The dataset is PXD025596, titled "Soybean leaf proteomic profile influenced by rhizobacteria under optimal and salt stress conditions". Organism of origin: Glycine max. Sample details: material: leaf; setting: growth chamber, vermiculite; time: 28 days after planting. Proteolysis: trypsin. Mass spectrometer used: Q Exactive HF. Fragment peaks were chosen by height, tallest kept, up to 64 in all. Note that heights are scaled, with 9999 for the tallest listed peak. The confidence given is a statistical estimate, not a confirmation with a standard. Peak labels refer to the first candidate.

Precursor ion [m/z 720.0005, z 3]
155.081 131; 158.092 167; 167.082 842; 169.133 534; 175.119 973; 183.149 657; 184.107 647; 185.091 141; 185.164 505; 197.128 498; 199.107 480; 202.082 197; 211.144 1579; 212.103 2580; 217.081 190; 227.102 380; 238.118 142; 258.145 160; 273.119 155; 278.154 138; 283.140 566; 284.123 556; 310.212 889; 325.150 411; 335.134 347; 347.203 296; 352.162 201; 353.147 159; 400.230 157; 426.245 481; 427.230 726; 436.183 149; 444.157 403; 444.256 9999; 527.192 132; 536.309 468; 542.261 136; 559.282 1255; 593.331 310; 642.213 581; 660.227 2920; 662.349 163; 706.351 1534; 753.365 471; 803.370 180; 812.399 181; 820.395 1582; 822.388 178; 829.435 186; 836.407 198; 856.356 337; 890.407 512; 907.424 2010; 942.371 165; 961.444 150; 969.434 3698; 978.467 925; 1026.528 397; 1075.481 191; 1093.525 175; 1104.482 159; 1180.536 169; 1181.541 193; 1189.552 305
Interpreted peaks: 175.119: y1, 347.203: y3, 444.256: y4, 559.282: y5, 706.351: y6, 820.395: y7, 907.424: y8, 978.467: y9, 1189.552: y11, 211.144: b2, 310.212: b3, 536.309: b5, 593.331: b6, 753.365: b7, 969.434: b9, 1180.536: b11, 158.092: y1-NH3, 426.245: y4-H2O, 427.230: y4-NH3, 542.261: y5-NH3, 803.370: y7-NH3, 890.407: y8-NH3, 961.444: y9-NH3, 1075.481: y10-NH3, 183.149: a2, 169.133: int. PV-CO, 184.107: int. PN-CO, 197.128: int. PV, 199.107: int. PT, 202.082: int. SN, 212.103: int. PN, 217.081: int. TD, 227.102: int. PE, 273.119: int. NAS, 283.140: int. PNA, 284.123: int. PEG, 444.157: int. PEGC(+57.02), 660.227: int. PEGC(+57.02)TD, 1181.541: b11 13C
Candidate: IPVPEGC(+57.02)TDPNASNFDPTAR (confidence 99%)
Mods: carbamidomethylation on C7
Elemental formula: C91H140N26O33S
Observed mass: 2156.980 Da
Residues whose order the peaks leave open: I1-P2, P4-E5, T8-D9, P10-N11, T18-A19